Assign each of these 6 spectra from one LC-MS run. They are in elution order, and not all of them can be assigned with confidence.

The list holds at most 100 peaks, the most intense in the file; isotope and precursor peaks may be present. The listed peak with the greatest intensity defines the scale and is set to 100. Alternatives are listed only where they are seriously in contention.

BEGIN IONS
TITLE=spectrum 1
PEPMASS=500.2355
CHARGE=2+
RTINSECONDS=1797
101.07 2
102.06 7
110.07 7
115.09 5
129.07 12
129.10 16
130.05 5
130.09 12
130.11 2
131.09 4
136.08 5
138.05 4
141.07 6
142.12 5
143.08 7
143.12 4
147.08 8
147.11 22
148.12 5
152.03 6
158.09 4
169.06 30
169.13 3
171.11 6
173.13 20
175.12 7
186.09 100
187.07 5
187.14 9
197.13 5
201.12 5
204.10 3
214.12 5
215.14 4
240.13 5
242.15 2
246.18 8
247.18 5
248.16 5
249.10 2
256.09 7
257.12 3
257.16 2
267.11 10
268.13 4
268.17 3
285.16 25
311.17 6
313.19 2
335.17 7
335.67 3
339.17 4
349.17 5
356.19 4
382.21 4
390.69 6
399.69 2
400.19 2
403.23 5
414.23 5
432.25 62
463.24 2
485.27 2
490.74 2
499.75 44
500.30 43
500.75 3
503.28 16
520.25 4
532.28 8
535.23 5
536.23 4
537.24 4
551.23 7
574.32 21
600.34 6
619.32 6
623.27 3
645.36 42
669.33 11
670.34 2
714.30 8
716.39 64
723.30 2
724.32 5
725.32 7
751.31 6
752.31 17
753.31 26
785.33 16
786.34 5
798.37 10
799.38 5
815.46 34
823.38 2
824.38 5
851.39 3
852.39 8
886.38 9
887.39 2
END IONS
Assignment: LTAYSDSDK
Match confidence: 90%
Molecular formula: C42H66N10O18
Calculated monoisotopic mass: 998.4557 Da
Bonds covered: 6 of 8
Protein's organism: Gallus gallus
Termini: one end was not made by the enzyme
What each peak is:
| m/z | ion |
|---|---|
| 129.10 | y1-H2O |
| 130.09 | y1-NH3 |
| 130.11 | y1-H2O iso1 |
| 136.08 | imm. Y |
| 147.11 | y1 |
| 148.12 | y1 iso1 |
| 187.14 | a2 |
| 197.13 | b2-H2O |
| 215.14 | b2 |
| 268.17 | b3-H2O |
| 349.17 | y3 |
| 551.23 | y5 |
| 714.30 | y6 |
| 785.33 | y7 |
| 786.34 | y7 iso1 |
| 886.38 | y8 |
| 887.39 | y8 iso1 |

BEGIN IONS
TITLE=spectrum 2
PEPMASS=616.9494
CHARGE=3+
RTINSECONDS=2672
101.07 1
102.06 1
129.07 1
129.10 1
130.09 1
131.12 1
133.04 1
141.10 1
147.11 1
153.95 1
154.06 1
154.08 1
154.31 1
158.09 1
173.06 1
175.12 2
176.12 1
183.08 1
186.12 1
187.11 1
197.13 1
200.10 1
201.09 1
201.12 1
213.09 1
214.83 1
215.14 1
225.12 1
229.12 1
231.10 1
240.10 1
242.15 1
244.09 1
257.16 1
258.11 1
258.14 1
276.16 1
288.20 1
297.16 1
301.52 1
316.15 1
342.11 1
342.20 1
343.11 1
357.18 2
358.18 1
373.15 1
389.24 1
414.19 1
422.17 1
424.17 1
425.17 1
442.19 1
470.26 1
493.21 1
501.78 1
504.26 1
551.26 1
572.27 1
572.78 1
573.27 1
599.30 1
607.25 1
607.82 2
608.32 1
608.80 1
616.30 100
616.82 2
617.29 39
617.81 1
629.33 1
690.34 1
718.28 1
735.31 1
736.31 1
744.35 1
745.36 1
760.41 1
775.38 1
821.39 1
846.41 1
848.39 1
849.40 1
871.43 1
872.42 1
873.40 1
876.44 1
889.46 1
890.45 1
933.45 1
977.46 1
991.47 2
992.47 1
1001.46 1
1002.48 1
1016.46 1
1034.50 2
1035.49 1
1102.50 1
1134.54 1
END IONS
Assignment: K[+57.0215]LGGSEDEQIQNAC[+57.0215]DK
Match confidence: 70%
Also possible: KLGGSE[+57.0215]DEQIQNAC[+57.0215]DK [10%]; [+57.0215]-KLGGSEDEQIQNAC[+57.0215]DK [5%]
These differ only in where the modification sits.
What each peak is (best match):
| m/z | ion |
|---|---|
| 101.07 | imm. Q |
| 102.06 | imm. E |
| 129.10 | y1-H2O |
| 130.09 | y1-NH3 |
| 133.04 | imm. C(cam) |
| 141.10 | b2-H2O++ |
| 147.11 | y1 |
| 422.17 | y3 |
| 493.21 | y4 |
| 607.25 | y5 |
| 629.33 | b6 |
| 718.28 | y6-NH3 |
| 735.31 | y6 |
| 736.31 | y6 iso1 |
| 744.35 | b7 |
| 745.36 | b7 iso1 |
| 848.39 | y7 |
| 849.40 | y7 iso1 |
| 873.40 | b8 |
| 1001.46 | b9 |

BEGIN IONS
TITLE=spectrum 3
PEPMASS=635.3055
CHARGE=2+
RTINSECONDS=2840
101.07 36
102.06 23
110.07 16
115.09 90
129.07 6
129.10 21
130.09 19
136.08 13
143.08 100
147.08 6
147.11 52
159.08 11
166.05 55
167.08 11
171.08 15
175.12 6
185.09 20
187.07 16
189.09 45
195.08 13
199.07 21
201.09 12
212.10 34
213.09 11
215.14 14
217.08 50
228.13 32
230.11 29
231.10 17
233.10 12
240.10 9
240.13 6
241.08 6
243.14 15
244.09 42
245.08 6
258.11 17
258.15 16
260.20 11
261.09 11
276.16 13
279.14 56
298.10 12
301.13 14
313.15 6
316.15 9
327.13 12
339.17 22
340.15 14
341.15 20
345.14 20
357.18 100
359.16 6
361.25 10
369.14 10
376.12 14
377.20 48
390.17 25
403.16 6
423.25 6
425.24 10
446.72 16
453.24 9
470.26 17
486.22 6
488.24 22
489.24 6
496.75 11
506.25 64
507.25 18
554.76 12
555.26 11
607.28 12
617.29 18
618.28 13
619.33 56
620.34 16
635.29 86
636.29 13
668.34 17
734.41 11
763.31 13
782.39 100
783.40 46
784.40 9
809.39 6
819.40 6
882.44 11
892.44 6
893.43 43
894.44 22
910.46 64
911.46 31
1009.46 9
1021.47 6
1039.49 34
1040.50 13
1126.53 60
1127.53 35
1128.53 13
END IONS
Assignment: AASEQYIETEK isolated at M+1
Match confidence: 99%
Molecular formula: C54H85N13O22
Calculated monoisotopic mass: 1267.5932 Da
Bonds covered: 9 of 10
Protein's organism: Gallus gallus
What each peak is:
| m/z | ion |
|---|---|
| 101.07 | imm. Q |
| 102.06 | imm. E |
| 115.09 | a2 |
| 129.10 | y1-H2O |
| 130.09 | y1-NH3 |
| 136.08 | imm. Y |
| 143.08 | b2 |
| 147.11 | y1 |
| 159.08 | AS internal |
| 189.09 | SE-CO internal |
| 199.07 | SE-H2O internal |
| 212.10 | b3-H2O |
| 213.09 | ET-H2O internal |
| 215.14 | IE-CO internal |
| 217.08 | SE internal |
| 230.11 | b3 |
| 231.10 | ET internal |
| 240.10 | EQ-H2O internal |
| 243.14 | IE internal |
| 258.11 | EQ internal |
| 258.15 | y2-H2O |
| 276.16 | y2 |
| 327.13 | SEQ-H2O internal |
| 341.15 | b4-H2O |
| 345.14 | SEQ internal |
| 359.16 | b4 |
| 377.20 | y3 |
| 446.72 | y7-H2O++ |
| 488.24 | y4-H2O |
| 489.24 | y4-H2O iso1 |
| 506.25 | y4 |
| 507.25 | y4 iso1 |
| 554.76 | y9-H2O++ |
| 555.26 | y9-H2O++ iso1 |
| 619.33 | y5 |
| 620.34 | y5 iso1 |
| 782.39 | y6 |
| 783.40 | y6 iso1 |
| 784.40 | y6 iso2 |
| 892.44 | y7-H2O |
| 893.43 | y7-NH3 |
| 894.44 | y7-NH3 iso1 |
| 910.46 | y7 |
| 911.46 | y7 iso1 |
| 1039.49 | y8 |
| 1040.50 | y8 iso1 |
| 1126.53 | y9 |
| 1127.53 | y9 iso1 |
| 1128.53 | y9 iso2 |

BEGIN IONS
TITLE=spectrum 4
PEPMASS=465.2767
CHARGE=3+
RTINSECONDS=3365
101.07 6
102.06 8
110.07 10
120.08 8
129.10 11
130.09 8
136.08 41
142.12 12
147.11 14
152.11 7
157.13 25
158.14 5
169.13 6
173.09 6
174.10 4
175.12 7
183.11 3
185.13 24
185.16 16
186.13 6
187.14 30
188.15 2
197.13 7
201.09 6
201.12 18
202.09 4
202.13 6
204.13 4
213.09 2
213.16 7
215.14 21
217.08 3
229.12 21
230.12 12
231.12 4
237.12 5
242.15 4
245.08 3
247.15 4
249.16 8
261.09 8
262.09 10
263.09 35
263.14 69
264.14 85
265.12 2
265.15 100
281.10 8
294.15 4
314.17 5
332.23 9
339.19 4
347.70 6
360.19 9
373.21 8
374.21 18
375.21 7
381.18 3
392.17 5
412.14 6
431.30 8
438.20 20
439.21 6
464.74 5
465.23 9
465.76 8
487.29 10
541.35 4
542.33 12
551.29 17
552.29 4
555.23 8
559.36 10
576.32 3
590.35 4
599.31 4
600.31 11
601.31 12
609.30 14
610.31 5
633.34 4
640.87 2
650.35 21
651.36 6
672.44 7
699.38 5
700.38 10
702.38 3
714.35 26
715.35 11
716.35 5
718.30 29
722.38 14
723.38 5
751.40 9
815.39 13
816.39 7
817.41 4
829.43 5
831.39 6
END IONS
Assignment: LTHEQLLQVK[+57.0215]K
Match confidence: 75%
What each peak is:
| m/z | ion |
|---|---|
| 101.07 | imm. Q |
| 102.06 | imm. E |
| 110.07 | imm. H |
| 129.10 | y1-H2O |
| 130.09 | y1-NH3 |
| 147.11 | y1 |
| 187.14 | a2 |
| 188.15 | a2 iso1 |
| 197.13 | b2-H2O |
| 215.14 | b2 |
| 332.23 | y2 |
| 431.30 | y3 |
| 541.35 | y4-H2O |
| 542.33 | y4-NH3 |
| 559.36 | y4 |
| 590.35 | y9++ |
| 609.30 | b5 |
| 610.31 | b5 iso1 |
| 640.87 | y10++ |
| 672.44 | y5 |
| 722.38 | b6 |
| 723.38 | b6 iso1 |

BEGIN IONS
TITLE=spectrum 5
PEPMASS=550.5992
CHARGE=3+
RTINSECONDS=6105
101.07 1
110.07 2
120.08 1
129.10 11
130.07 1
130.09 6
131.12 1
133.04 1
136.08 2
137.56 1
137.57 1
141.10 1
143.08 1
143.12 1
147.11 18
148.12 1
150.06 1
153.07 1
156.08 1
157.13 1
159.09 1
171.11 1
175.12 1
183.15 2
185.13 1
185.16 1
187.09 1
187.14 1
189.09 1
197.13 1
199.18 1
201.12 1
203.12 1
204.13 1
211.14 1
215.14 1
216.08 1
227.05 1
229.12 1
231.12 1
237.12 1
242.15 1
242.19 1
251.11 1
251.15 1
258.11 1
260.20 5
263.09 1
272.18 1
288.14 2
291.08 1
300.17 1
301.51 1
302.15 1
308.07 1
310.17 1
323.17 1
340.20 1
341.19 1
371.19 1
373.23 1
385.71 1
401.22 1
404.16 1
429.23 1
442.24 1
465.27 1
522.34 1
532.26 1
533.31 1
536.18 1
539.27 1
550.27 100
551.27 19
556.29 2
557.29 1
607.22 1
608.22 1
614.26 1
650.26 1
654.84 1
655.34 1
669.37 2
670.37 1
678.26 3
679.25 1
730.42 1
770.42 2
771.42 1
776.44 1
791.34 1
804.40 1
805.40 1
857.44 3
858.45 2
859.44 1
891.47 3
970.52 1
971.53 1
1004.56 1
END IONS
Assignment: C[+57.0215]M[+15.9949]LDAALSTLNTHGK isolated at M+2
Match confidence: 99%
Molecular formula: C67H114N20O24S2
Calculated monoisotopic mass: 1646.7756 Da
Bonds covered: 12 of 14
Protein's organism: Gallus gallus
What each peak is:
| m/z | ion |
|---|---|
| 110.07 | imm. H |
| 129.10 | y1-H2O |
| 130.09 | y1-NH3 |
| 133.04 | a1 |
| 143.08 | AA internal |
| 147.11 | y1 |
| 148.12 | y1 iso1 |
| 157.13 | AL-CO internal |
| 185.13 | AL internal |
| 187.14 | TL-CO internal |
| 189.09 | ST internal |
| 197.13 | TL-H2O internal |
| 201.12 | LS internal |
| 204.13 | y2 |
| 215.14 | TL internal |
| 229.12 | LD internal |
| 258.11 | DAA internal |
| 308.07 | b2 |
| 341.19 | y3 |
| 371.19 | LDAA internal |
| 385.71 | y7++ |
| 429.23 | y8++ |
| 442.24 | y4 |
| 536.18 | b4 |
| 556.29 | y5 |
| 557.29 | y5 iso1 |
| 607.22 | b5 |
| 608.22 | b5 iso1 |
| 614.26 | b6-CH4SO |
| 650.26 | a6 |
| 669.37 | y6 |
| 670.37 | y6 iso1 |
| 678.26 | b6 |
| 770.42 | y7 |
| 771.42 | y7 iso1 |
| 791.34 | b7 |
| 857.44 | y8 |
| 858.45 | y8 iso1 |
| 970.52 | y9 |
| 971.53 | y9 iso1 |

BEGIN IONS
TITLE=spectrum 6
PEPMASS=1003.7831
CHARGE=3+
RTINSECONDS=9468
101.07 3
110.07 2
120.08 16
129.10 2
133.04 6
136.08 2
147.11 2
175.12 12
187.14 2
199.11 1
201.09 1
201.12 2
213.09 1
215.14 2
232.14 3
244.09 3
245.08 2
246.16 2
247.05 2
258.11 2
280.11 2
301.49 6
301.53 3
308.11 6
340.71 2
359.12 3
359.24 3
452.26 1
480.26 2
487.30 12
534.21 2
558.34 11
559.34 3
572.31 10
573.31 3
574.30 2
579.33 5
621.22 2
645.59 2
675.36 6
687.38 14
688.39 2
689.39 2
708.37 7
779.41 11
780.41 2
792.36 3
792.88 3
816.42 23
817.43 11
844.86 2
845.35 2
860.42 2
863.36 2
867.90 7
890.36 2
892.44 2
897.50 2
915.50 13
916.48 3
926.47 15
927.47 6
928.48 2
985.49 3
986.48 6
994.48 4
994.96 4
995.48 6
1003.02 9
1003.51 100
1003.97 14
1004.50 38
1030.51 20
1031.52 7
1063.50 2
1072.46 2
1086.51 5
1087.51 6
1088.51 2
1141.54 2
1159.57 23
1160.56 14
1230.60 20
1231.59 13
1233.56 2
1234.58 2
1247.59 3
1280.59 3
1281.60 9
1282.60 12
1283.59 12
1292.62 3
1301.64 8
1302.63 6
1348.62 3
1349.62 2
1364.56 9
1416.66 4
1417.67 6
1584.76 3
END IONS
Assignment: TIQHVEAFC[+57.0215]FDDQDAAEDVEEAGALAR isolated at M+2
Match confidence: 95%
Also possible: TIQHVEAFC[+57.0215]FDDQ[+0.9840]DAAEDVEEAGALAR isolated at M+1 [5%]
Deamidation and a 13C precursor both add about 1 Da.
Molecular formula: C127H191N35O48S
Calculated monoisotopic mass: 3006.3301 Da
Bonds covered: 22 of 26
What each peak is (best match):
| m/z | ion |
|---|---|
| 101.07 | imm. Q |
| 110.07 | imm. H |
| 120.08 | imm. F |
| 133.04 | imm. C(cam) |
| 175.12 | y1 |
| 187.14 | a2 |
| 201.09 | EA internal |
| 215.14 | b2 |
| 244.09 | DQ internal |
| 245.08 | ED internal |
| 246.16 | y2 |
| 258.11 | DAA internal |
| 280.11 | FC[+57.0215]-CO internal |
| 308.11 | FC[+57.0215] internal |
| 359.12 | DDQ internal |
| 359.24 | y3 |
| 452.26 | a4 |
| 480.26 | b4 |
| 487.30 | y5 |
| 558.34 | y6 |
| 559.34 | y6 iso1 |
| 579.33 | b5 |
| 687.38 | y7 |
| 688.39 | y7 iso1 |
| 689.39 | y7 iso2 |
| 708.37 | b6 |
| 779.41 | b7 |
| 780.41 | b7 iso1 |
| 816.42 | y8 |
| 844.86 | b14-H2O++ |
| 845.35 | b14-NH3++ |
| 897.50 | y9-H2O |
| 915.50 | y9 |
| 926.47 | b8 |
| 927.47 | b8 iso1 |
| 928.48 | b8 iso2 |
| 1030.51 | y10 |
| 1031.52 | y10 iso1 |
| 1086.51 | b9 |
| 1087.51 | b9 iso1 |
| 1088.51 | b9 iso2 |
| 1141.54 | y11-H2O |
| 1159.57 | y11 |
| 1230.60 | y12 |
| 1231.59 | y12 iso1 |
| 1233.56 | b10 |
| 1301.64 | y13 |
| 1302.63 | y13 iso1 |
| 1348.62 | b11 |
| 1349.62 | b11 iso1 |
| 1416.66 | y14 |
| 1417.67 | y14 iso1 |

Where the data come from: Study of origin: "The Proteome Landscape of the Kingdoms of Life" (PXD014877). Cleaved with trypsin. Note that the data were acquired on Q Exactive with HCD fragmentation.